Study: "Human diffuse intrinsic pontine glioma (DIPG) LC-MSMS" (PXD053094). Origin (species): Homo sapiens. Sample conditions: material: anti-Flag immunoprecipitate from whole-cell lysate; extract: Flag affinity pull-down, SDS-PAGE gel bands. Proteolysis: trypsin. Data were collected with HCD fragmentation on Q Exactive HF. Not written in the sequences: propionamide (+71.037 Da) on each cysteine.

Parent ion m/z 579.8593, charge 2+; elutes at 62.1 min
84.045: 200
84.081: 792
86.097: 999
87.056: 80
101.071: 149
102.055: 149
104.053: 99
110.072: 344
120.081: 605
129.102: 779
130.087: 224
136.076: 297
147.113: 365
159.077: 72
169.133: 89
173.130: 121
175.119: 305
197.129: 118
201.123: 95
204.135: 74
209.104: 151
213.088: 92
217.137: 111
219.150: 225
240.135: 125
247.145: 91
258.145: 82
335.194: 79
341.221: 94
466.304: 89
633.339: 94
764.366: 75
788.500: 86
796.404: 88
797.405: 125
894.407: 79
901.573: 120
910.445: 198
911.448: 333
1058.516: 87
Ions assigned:
- y1 +K, 147.113
- y3 +TS, 335.194
- y8, 901.573
- b2 +KE, 258.145
- y1-H2O, 129.102
- y1-NH3, 130.087
- b2-H2O, 240.135
- b4-H2O, 466.304
- int(LQV), 341.221
- imm. E-H2O, 84.045
- imm. K-NH3, 84.081
- imm. L/I, 86.097
- imm. Q, 101.071
- imm. E, 102.055
ID: KEILQVITSK (fairly confident)
Modifications: none
Elemental formula: C52H95N13O16
Mass error: +1.8 ppm
Matched intensity: 51%
Bonds covered: 3 of 9
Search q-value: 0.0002
From protein: ATPase family gene 2 protein homolog B (AFG2B, Q9BVQ7)
Position in protein: 375-384
Order not shown by the fragments: K1-E2, I3-I7, T8-S9